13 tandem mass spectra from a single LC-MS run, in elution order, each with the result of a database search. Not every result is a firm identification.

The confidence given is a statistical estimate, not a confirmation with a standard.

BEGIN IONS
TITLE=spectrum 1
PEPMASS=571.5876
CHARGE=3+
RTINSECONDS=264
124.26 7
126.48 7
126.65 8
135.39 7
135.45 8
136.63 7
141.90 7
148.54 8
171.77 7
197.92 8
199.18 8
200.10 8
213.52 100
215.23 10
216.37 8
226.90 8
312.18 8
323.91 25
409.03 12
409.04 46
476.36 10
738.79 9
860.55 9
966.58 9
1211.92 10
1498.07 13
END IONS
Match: none found
Measured neutral mass: 1711.741 Da

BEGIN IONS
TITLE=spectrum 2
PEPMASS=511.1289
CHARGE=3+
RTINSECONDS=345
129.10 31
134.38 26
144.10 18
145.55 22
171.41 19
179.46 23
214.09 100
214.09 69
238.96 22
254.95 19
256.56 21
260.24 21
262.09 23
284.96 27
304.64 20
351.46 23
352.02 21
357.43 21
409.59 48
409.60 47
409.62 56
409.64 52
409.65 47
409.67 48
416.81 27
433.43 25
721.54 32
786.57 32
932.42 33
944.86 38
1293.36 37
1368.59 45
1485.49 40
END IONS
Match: no confident match
Measured neutral mass: 1530.365 Da

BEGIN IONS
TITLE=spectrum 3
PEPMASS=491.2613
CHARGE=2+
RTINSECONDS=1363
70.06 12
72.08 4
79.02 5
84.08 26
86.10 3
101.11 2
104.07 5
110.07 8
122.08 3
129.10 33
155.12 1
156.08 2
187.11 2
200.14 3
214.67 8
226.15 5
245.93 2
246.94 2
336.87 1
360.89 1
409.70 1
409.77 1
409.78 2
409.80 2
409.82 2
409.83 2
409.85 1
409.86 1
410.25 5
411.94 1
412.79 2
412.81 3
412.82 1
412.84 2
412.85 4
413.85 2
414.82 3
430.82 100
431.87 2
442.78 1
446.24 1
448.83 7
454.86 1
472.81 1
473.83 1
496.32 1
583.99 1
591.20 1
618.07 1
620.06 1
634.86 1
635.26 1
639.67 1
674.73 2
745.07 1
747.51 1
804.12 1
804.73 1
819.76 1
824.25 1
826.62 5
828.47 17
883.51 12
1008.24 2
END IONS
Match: no confident match
Measured neutral mass: 980.508 Da

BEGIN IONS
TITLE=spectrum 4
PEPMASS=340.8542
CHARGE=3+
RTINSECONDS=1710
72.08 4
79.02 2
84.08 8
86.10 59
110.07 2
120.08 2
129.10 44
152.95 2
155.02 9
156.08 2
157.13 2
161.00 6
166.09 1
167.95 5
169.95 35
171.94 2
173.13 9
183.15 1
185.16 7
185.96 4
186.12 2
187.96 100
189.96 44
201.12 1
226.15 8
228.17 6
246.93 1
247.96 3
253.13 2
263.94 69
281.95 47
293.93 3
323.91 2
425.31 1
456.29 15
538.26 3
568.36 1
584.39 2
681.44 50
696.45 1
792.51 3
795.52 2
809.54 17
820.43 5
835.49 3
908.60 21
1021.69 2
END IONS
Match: SLPGKPTSPH (0.35)
Measured neutral mass: 1019.541 Da
Fragment annotation: 84.08 = immonium K-NH3, 86.10 = immonium L/I, 110.07 = immonium H, 156.08 = y1, 173.13 = a2, 201.12 = b2, 253.13 = y2, 538.26 = y5, 820.43 = y8

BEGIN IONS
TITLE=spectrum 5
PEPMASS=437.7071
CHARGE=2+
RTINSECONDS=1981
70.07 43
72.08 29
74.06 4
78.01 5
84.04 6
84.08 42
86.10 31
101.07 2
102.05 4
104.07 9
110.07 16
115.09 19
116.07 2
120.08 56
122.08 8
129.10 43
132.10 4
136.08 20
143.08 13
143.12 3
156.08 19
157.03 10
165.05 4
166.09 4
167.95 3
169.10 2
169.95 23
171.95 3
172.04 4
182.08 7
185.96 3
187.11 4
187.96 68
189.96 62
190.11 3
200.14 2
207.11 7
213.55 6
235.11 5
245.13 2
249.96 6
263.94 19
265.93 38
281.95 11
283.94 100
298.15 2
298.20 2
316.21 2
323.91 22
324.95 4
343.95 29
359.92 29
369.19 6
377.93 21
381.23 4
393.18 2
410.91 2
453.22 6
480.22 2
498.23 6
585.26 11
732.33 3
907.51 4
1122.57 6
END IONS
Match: no reliable match
Measured neutral mass: 873.400 Da

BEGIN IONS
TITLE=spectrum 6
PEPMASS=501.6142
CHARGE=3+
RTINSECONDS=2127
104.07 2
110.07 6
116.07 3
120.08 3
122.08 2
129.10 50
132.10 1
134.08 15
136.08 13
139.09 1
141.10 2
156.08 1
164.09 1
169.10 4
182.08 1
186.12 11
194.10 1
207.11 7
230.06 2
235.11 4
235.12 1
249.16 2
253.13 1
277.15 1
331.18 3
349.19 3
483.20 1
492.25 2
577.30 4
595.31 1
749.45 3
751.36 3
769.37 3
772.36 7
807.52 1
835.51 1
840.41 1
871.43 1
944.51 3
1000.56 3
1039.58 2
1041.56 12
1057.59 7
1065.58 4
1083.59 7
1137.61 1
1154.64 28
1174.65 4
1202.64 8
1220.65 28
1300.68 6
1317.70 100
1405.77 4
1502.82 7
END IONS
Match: GKYLYEIARRHP (0.95)
PTMs: none
Calculated monoisotopic mass: 1501.8154 Da
Species: Bos taurus
Measured neutral mass: 1501.821 Da
Fragment annotation: 110.07 = immonium H, 116.07 = y1, 136.08 = immonium Y, 169.10 = b2-NH3, 186.12 = b2, 235.12 = y2-H2O, 249.16 = internal YL-CO, 253.13 = y2, 277.15 = internal YL, 331.18 = b3-H2O, 349.19 = b3, 749.45 = y6, 1041.56 = y8, 1137.61 = y9-NH3, 1154.64 = y9, 1300.68 = y10-NH3, 1317.70 = y10, 1502.82 = p

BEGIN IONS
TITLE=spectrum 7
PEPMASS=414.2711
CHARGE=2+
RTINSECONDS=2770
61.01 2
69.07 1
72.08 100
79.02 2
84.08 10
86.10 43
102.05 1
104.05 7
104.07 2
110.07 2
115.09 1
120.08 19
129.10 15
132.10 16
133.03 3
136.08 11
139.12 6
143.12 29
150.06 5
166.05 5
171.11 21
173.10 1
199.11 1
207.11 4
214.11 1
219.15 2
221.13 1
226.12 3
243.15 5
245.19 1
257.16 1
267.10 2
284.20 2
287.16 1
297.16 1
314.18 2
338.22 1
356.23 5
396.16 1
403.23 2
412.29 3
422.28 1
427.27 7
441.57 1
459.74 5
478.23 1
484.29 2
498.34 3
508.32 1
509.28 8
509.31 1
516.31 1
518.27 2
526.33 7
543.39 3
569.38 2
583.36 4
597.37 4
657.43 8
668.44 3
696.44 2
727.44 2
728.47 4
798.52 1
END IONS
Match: VANKIGII (0.65) or VAKGGLGLI (0.25) or GILKNGLI (0.05)
Measured neutral mass: 826.528 Da
Fragment annotation for the first candidate: 72.08 = immonium V, 84.08 = immonium K-NH3, 86.10 = immonium L/I, 132.10 = y1, 143.12 = a2, 171.11 = b2, 243.15 = internal NK, 245.19 = y2, 257.16 = a3, 284.20 = y3-H2O, 314.18 = internal ANK, 356.23 = internal NKI, 412.29 = internal KIGI, 427.27 = internal ANKI, 498.34 = a5, 508.32 = b5-H2O, 509.31 = b5-NH3, 526.33 = b5, 543.39 = y5, 583.36 = b6, 657.43 = y6, 668.44 = a7, 696.44 = b7, 728.47 = y7

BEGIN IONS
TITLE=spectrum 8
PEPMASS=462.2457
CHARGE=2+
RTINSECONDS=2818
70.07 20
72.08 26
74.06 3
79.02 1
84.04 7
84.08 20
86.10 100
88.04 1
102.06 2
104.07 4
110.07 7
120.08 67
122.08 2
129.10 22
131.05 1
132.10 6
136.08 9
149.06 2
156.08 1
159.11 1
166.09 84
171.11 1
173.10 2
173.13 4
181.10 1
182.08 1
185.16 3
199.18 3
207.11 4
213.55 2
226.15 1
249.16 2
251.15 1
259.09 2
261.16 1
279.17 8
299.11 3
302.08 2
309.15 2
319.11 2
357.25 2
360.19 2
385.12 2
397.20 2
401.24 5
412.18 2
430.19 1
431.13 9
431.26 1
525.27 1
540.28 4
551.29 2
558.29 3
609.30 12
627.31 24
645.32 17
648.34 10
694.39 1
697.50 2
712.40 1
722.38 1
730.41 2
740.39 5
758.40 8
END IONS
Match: KSSGPTSLF (0.85)
PTMs: none
Calculated monoisotopic mass: 922.4760 Da
Species: Homo sapiens
Measured neutral mass: 922.477 Da
Fragment annotation: 70.07 = immonium P, 74.06 = immonium T, 84.08 = immonium K-NH3, 86.10 = immonium L/I, 120.08 = immonium F, 166.09 = y1, 279.17 = y2, 360.19 = b4, 540.28 = b6-H2O, 558.29 = b6, 627.31 = b7-H2O, 645.32 = b7, 730.41 = a8, 740.39 = b8-H2O, 758.40 = b8

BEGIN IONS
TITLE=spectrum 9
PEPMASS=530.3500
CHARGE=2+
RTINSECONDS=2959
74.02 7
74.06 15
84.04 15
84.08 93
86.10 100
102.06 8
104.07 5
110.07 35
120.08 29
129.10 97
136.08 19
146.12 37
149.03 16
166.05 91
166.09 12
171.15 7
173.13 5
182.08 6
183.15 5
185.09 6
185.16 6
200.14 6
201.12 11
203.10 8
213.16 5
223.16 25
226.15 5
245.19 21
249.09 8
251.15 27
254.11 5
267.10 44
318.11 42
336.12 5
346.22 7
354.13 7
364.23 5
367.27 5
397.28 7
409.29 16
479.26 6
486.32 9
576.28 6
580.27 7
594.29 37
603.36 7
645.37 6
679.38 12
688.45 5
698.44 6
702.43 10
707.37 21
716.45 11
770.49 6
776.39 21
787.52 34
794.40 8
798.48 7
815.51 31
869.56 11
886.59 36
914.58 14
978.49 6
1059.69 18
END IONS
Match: KANFLKLLI (0.25)
Measured neutral mass: 1058.685 Da
Fragment annotation: 84.08 = immonium K-NH3, 86.10 = immonium L/I, 120.08 = immonium F, 200.14 = b2, 245.19 = y2, 702.43 = b6, 787.52 = a7, 798.48 = b7-NH3, 815.51 = b7, 914.58 = y8-NH3, 1059.69 = p
Likely co-fragmented peptide: HILDDISTM[+15.9949] (2+, m/z 530.75): 166.05 = y1, 251.15 = b2, 267.10 = y2, 354.13 = y3, 364.23 = b3, 479.26 = b4, 594.29 = b5, 707.37 = b6, 794.40 = b7

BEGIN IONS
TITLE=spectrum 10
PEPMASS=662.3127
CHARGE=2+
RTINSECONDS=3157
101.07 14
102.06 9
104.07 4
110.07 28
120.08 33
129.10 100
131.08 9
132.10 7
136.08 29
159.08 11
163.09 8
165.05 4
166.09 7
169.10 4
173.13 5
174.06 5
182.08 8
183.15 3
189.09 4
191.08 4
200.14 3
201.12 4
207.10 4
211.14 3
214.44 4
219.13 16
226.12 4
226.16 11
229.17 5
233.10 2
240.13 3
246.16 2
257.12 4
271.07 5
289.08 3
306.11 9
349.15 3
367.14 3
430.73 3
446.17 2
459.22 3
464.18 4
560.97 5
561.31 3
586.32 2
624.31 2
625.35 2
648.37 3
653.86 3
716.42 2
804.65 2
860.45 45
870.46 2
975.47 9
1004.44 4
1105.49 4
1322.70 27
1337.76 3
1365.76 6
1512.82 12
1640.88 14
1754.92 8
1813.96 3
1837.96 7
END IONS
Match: unknown
Measured neutral mass: 1322.611 Da

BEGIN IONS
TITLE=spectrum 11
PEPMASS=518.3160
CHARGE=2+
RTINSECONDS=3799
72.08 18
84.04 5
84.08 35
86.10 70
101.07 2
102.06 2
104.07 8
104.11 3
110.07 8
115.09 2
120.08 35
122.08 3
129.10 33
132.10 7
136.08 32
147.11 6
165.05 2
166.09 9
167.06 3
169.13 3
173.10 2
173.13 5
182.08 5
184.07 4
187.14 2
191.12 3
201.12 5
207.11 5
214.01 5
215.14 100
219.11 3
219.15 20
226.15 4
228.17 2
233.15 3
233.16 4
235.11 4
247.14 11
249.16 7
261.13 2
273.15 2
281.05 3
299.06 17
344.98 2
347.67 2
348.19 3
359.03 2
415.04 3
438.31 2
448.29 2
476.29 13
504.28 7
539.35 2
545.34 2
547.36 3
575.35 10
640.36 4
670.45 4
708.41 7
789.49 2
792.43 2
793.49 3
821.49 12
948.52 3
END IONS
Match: FVVKAYLPV (0.35)
Measured neutral mass: 1034.617 Da
Fragment annotation: 72.08 = immonium V, 84.08 = immonium K-NH3, 86.10 = immonium L/I, 120.08 = immonium F, 136.08 = immonium Y, 207.11 = internal AY-CO, 215.14 = y2, 219.15 = a2, 228.17 = internal VK, 235.11 = internal AY, 247.14 = b2, 348.19 = internal AYL, 476.29 = internal KAYL, 545.34 = b5, 708.41 = b6, 789.49 = y7, 793.49 = a7, 821.49 = b7

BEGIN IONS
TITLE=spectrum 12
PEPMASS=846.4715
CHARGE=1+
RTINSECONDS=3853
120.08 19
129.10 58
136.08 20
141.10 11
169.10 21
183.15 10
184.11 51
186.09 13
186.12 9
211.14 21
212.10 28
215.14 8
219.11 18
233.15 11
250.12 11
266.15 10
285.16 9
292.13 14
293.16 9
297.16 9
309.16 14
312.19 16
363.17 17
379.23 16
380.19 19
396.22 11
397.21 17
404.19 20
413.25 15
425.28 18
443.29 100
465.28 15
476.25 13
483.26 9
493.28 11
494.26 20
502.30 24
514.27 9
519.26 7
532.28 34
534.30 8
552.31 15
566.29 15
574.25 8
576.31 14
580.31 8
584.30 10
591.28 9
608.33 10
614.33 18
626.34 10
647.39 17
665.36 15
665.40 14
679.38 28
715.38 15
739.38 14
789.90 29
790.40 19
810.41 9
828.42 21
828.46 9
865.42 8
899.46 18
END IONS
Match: FAGQPLTI (0.90)
PTMs: none
Calculated monoisotopic mass: 845.4647 Da
Measured neutral mass: 845.464 Da
Fragment annotation: 120.08 = immonium F, 215.14 = y2-H2O, 219.11 = b2, 233.15 = y2, 312.19 = internal PLT, 396.22 = internal GQPL, 404.19 = b4, 425.28 = y4-H2O, 443.29 = y4, 614.33 = b6, 715.38 = b7, 828.46 = p-H2O

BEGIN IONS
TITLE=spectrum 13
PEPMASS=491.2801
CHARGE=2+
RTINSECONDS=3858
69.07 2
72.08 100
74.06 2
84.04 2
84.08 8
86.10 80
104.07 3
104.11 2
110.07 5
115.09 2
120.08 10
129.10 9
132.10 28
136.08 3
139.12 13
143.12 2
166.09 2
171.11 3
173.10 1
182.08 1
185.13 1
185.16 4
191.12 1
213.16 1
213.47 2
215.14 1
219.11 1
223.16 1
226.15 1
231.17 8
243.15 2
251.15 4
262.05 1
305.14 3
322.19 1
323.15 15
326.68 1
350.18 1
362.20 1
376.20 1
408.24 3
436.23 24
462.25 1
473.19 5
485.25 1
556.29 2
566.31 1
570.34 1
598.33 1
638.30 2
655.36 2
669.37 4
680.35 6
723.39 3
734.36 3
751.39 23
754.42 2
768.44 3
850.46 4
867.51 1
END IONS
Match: NAHLPFAVI (0.95)
PTMs: none
Calculated monoisotopic mass: 980.5444 Da
Species: Homo sapiens
Measured neutral mass: 980.546 Da
Fragment annotation: 72.08 = immonium V, 86.10 = immonium L/I, 110.07 = immonium H, 120.08 = immonium F, 132.10 = y1, 143.12 = internal AV-CO, 171.11 = internal AV, 191.12 = internal FA-CO, 213.16 = y2-H2O, 219.11 = internal FA, 223.16 = internal HL-CO, 231.17 = y2, 251.15 = internal HL, 305.14 = b3-H2O, 322.19 = internal AHL, 323.15 = b3, 376.20 = b7 2+, 408.24 = a4, 436.23 = b4, 680.35 = b6, 723.39 = a7, 734.36 = b7-NH3, 751.39 = b7, 850.46 = b8, 867.51 = y8

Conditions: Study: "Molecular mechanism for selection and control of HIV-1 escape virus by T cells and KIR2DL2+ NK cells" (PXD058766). The study covers Homo sapiens and Human immunodeficiency virus 1. Recorded for this sample: strain: CD4.221-C*12:02; material: B lymphoblastoid cells; treatment: HIV-1 NL4-3 PolV472A infection; genotype: virus Pol V472A mutant; time: 3 days post infection; extract: HLA class I peptides (W6/32 immunoprecipitation); fraction: even fraction pool. No digest: the peptides were measured without adding a protease. Measurements were performed with Q Exactive HF as the instrument.